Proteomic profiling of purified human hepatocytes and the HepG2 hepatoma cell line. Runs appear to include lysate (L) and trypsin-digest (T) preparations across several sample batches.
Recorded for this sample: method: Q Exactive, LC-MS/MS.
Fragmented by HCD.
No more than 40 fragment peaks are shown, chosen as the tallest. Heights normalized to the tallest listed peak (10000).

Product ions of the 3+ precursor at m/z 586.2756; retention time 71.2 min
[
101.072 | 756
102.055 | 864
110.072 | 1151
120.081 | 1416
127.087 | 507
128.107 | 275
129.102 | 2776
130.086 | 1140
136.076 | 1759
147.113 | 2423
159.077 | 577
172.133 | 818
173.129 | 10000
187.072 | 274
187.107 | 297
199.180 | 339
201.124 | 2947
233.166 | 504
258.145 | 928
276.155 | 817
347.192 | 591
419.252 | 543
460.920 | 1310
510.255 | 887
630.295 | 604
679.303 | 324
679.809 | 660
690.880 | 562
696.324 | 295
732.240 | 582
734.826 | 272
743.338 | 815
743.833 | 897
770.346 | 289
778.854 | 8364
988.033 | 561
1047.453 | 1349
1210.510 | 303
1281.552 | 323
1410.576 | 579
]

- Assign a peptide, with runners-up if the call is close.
  TVAQNERFDADYAEK, 99%

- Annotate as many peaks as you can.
  101.072 imm Q; 102.055 imm E; 120.081 imm F; 129.102 y1-H2O; 130.086 y1-NH3; 136.076 imm Y; 147.113 y1; 159.077 int. DA-CO; 173.129 a2; 187.072 int. DA; 201.124 b2; 258.145 y2-H2O; 276.155 y2; 347.192 y3; 510.255 y4; 679.303 y11(2+); 696.324 y6; 734.826 y12-NH3(2+); 743.338 y12(2+); 743.833 y12(2+) M+1; 770.346 y13-NH3(2+); 778.854 y13(2+)

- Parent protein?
  Sulfotransferase 1A1 (SULT1A1, P50225), residues 269 to 283; it is shared, with other genes numbering 2.

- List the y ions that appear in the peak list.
  y1, y2, y3, y4, y6, y11, y12 and y13.

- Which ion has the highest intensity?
  mz=173.129; ion=a2; description=the first 2 residues (TV), charge 1+, minus CO